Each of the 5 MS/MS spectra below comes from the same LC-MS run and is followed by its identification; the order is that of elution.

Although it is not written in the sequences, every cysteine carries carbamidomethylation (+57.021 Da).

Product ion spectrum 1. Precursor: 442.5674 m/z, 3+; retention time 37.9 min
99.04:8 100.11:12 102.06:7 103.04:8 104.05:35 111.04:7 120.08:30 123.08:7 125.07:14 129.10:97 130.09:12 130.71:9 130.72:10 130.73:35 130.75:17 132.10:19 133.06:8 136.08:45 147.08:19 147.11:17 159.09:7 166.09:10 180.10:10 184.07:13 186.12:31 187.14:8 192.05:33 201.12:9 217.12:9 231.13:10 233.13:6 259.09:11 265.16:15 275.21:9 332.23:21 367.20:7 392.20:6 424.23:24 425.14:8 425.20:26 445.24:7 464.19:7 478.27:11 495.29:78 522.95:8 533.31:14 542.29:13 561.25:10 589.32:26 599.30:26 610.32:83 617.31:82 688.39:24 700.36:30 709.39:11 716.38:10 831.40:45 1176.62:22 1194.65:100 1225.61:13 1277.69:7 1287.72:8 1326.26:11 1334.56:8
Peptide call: MERLSVDYGKK, 99%
Peak assignments:
147.11 y1
275.21 y2
332.23 y3
495.29 y4
610.32 y5
709.39 y6
533.31 y9 2+
1194.65 y10
617.31 b5
716.38 b6
831.40 b7
129.10 y1-H2O
130.09 y1-NH3
478.27 y4-NH3
589.32 y10-NH3 2+
599.30 b5-H2O
186.12 int GK
201.12 int LS
102.06 immonium E
104.05 immonium M
136.08 immonium Y

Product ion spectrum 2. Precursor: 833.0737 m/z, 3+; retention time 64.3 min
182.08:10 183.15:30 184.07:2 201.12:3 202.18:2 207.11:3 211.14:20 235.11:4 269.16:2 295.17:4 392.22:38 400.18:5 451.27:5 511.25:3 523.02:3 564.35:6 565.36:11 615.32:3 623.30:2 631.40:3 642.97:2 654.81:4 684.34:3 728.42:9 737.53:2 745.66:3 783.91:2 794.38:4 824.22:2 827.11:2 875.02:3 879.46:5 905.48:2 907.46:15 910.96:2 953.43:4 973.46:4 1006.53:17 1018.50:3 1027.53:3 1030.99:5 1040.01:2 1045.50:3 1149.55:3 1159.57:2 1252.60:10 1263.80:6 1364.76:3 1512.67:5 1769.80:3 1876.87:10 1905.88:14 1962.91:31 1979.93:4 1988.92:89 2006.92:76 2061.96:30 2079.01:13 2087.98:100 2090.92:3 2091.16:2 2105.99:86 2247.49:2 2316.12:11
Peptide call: YASGRTTGIVMDSGDGVTHTVPIY, 90%
Peak assignments:
182.08 y1
295.17 y2
392.22 y3
623.30 y12 2+
235.11 b2
794.38 b8
907.46 b9
1006.53 b10
1252.60 b12
1905.88 b19
2006.92 b20
2105.99 b21
2316.12 b23
1988.92 b20-H2O
2087.98 b21-H2O
207.11 a2
879.46 a9
183.15 int PI-CO
201.12 int VT
211.14 int PI

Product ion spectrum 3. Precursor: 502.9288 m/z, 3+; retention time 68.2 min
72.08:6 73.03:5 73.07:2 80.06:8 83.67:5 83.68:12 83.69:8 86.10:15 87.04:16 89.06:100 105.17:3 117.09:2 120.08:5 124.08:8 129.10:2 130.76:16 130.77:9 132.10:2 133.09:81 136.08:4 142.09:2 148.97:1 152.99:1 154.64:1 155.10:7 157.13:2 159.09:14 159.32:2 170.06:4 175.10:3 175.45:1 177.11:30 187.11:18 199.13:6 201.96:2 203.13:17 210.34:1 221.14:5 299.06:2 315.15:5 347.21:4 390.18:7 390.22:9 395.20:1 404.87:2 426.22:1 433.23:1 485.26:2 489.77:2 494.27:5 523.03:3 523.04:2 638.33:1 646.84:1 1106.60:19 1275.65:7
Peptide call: DVWGAIGDAKVGRY, 99%
Peak assignments:
395.20 y3
494.27 y4
347.21 y6 2+
433.23 y8 2+
489.77 y9 2+
1106.60 y11
646.84 y12 2+
1275.65 y12-NH3
638.33 y12-NH3 2+
187.11 a2
72.08 immonium V
86.10 immonium L/I
136.08 immonium Y
159.09 immonium W

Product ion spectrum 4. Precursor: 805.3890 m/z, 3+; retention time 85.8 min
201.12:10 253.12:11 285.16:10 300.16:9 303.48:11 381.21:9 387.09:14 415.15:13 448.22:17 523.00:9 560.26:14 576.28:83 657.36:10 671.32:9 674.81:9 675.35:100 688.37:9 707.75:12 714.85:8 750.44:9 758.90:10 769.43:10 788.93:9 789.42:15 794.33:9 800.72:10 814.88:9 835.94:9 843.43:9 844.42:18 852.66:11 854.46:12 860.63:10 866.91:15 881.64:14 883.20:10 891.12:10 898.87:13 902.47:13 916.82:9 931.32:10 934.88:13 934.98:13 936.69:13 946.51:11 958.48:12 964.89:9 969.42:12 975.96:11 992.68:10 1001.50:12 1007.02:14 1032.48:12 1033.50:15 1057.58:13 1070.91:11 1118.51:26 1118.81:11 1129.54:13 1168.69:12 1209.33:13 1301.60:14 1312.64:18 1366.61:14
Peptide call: SPDDPSRYISPDQLADLYKSF, 90%
Peak assignments:
253.12 y2
381.21 y3
657.36 y5
843.43 y7
415.15 b4
1118.51 b10

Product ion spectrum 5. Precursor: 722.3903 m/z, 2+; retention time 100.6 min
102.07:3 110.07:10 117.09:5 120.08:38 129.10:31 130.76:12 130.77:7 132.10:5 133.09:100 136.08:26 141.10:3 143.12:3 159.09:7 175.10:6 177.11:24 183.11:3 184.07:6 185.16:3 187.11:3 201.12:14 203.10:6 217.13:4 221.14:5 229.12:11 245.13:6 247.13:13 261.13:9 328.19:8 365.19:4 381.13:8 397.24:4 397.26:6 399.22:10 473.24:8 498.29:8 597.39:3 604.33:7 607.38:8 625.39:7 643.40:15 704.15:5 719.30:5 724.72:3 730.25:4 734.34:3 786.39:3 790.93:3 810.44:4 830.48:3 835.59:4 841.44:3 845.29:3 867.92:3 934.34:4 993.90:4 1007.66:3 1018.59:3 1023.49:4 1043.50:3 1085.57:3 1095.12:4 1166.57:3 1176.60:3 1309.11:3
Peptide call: VDIVAINDPFIDL, 90%
Peak assignments:
132.10 y1
247.13 y2
604.33 y5
328.19 b3
498.29 b5
229.12 y2-H2O
187.11 a2
120.08 immonium F

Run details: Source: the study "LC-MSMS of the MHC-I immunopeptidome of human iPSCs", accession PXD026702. Sample: Homo sapiens. No protease step here; the peptides were measured undigested. Source instrument: Q Exactive HF.